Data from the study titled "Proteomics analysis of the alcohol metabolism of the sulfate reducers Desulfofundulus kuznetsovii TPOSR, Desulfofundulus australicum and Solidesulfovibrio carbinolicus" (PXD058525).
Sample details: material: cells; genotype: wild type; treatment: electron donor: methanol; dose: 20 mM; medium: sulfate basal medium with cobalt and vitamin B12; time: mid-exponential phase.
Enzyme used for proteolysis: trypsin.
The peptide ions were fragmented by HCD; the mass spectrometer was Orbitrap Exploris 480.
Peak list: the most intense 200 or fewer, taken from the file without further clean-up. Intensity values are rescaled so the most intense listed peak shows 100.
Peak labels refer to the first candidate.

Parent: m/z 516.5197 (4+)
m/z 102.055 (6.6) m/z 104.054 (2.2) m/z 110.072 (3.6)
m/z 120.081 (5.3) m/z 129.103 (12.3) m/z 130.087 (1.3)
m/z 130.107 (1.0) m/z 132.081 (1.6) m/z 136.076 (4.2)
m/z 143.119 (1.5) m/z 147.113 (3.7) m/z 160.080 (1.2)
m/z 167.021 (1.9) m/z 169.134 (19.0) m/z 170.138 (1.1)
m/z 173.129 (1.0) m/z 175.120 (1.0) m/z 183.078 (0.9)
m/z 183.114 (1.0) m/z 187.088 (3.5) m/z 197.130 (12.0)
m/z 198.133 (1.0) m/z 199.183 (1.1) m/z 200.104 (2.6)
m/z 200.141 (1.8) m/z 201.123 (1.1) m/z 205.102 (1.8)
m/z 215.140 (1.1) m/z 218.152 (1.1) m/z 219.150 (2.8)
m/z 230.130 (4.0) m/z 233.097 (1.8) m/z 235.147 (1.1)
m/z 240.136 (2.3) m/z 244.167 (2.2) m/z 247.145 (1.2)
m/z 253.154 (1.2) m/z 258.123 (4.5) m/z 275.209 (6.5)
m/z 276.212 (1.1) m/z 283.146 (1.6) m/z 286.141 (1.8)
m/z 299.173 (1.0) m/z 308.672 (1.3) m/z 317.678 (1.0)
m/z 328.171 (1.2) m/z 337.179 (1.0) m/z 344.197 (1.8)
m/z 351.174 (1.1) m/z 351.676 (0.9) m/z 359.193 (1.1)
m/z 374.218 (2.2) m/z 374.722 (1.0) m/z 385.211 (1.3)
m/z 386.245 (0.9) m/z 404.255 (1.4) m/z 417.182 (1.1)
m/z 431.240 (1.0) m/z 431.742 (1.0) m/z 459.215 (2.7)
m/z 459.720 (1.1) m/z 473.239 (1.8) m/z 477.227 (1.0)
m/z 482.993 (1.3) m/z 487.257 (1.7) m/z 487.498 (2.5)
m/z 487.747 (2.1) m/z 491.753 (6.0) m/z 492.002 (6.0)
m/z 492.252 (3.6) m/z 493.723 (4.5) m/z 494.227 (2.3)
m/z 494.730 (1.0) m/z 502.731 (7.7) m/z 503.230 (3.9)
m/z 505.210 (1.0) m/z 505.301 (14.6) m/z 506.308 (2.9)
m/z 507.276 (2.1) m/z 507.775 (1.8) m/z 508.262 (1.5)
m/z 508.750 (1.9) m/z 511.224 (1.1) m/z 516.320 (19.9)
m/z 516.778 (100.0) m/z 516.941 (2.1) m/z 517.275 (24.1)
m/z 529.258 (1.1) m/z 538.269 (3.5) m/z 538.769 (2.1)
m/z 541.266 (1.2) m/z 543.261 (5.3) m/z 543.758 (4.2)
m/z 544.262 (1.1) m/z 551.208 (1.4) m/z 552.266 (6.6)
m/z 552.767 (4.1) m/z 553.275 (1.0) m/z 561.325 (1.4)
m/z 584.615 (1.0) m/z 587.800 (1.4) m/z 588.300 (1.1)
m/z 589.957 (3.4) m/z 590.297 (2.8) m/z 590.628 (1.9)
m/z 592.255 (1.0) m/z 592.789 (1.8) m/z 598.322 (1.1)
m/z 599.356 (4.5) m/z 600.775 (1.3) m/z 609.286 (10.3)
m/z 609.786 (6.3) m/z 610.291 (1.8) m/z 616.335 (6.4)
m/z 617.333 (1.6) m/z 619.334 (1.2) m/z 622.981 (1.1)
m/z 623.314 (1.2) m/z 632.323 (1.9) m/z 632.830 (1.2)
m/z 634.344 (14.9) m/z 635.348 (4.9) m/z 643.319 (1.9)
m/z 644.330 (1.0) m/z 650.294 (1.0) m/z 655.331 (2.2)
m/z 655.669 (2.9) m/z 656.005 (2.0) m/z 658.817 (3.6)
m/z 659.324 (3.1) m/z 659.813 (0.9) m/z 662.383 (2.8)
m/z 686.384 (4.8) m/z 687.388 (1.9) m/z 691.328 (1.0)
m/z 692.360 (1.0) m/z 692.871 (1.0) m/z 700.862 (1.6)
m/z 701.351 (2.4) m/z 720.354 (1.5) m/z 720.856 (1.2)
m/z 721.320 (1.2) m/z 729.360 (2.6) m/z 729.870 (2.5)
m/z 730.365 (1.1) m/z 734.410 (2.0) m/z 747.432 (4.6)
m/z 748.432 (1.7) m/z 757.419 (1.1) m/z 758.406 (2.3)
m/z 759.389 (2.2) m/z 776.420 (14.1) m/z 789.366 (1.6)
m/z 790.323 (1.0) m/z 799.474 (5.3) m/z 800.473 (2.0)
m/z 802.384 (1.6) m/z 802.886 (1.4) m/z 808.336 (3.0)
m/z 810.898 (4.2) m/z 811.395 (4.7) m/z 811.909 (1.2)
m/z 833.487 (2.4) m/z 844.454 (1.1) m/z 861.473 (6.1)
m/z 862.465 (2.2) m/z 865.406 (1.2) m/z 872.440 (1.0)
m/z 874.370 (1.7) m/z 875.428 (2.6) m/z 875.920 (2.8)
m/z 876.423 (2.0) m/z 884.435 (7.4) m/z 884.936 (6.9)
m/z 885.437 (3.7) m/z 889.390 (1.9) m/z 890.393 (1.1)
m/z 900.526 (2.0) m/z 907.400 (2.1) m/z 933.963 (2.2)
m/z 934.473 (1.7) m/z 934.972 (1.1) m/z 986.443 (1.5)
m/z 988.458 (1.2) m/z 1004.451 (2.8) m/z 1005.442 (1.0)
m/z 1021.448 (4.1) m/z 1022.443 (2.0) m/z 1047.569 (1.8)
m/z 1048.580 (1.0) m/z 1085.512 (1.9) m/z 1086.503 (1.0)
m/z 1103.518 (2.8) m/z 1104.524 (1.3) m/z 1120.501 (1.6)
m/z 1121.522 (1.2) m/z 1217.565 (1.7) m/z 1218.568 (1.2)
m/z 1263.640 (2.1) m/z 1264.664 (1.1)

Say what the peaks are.
147.113 y1 | 275.209 y2 | 404.255 y3 | 505.301 y4 | 253.154 y4(2+) | 634.344 y5 | 317.678 y5(2+) | 747.432 y6 | 374.218 y6(2+) | 861.473 y7 | 431.240 y7(2+) | 1047.569 y9 | 1263.640 y11 | 632.323 y11(2+) | 700.862 y12(2+) | 729.360 y13(2+) | 810.898 y14(2+) | 884.435 y15(2+) | 589.957 y15(3+) | 933.963 y16(2+) | 622.981 y16(3+) | 655.331 y17(3+) | 491.753 y17(4+) | 197.130 b2 | 508.750 b9(2+) | 1103.518 b10 | 552.266 b10(2+) | 658.817 b12(2+) | 129.103 y1-H2O | 130.087 y1-NH3 | 386.245 y3-H2O | 616.335 y5-H2O | 308.672 y5-H2O(2+) | 844.454 y7-NH3 | 720.354 y13-H2O(2+) | 802.384 y14-NH3(2+) | 875.428 y15-H2O(2+) | 1085.512 b10-H2O | 543.261 b10-H2O(2+) | 592.789 b11-H2O(2+) | 650.294 b12-NH3(2+) | 169.134 a2 | 219.150 internal-VF-CO | 247.145 internal-VF | 344.197 internal-PVF | 359.193 internal-TEK | 102.055 immonium E | 110.072 immonium H | 120.081 immonium F | 136.076 immonium Y | 130.107 y1-H2O isotope | 170.138 a2 isotope | 198.133 b2 isotope | 276.212 y2 isotope | 374.722 y6(2+) isotope | 431.742 y7(2+) isotope | 492.002 y17(4+) isotope | 492.252 y17(4+) 2nd isotope | 506.308 y4 isotope | 543.758 b10-H2O(2+) isotope | 544.262 b10-H2O(2+) 2nd isotope | 552.767 b10(2+) isotope | 590.297 y15(3+) isotope | 590.628 y15(3+) 2nd isotope | 617.333 y5-H2O isotope | 623.314 y16(3+) isotope | 632.830 y11(2+) isotope | 635.348 y5 isotope | 655.669 y17(3+) isotope | 656.005 y17(3+) 2nd isotope | 659.324 b12(2+) isotope | 720.856 y13-H2O(2+) isotope | 748.432 y6 isotope | 802.886 y14-NH3(2+) isotope | 811.395 y14(2+) isotope | 884.936 y15(2+) isotope | 885.437 y15(2+) 2nd isotope | 934.473 y16(2+) isotope | 934.972 y16(2+) 2nd isotope | 1048.580 y9 isotope | 1104.524 b10 isotope

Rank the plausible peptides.
VPVFYGHSESVNIETEKK, 0.99